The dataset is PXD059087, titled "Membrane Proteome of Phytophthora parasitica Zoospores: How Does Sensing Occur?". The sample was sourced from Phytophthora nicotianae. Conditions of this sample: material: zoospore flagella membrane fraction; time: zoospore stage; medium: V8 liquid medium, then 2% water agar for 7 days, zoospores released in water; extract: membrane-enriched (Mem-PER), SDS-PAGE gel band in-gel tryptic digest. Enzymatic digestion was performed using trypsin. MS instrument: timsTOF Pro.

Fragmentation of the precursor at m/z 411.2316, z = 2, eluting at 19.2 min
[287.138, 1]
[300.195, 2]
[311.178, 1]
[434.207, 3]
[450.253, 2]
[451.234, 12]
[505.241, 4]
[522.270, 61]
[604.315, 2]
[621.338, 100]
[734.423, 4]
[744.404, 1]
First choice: SLVAFER
Estimated confidence: 0.99
Formula: C37H60N10O11 | Monoisotopic mass: 820.4443 Da | Precursor error: +5.3 ppm | Intensity explained: 98% | Bonds covered: 4 of 6 | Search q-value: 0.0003
Ion assignments: 287.14 y2-NH3 | 300.20 b3 | 434.21 y3-NH3 | 451.23 y3 | 505.24 y4-NH3 | 522.27 y4 | 604.32 y5-NH3 | 621.34 y5 | 734.42 y6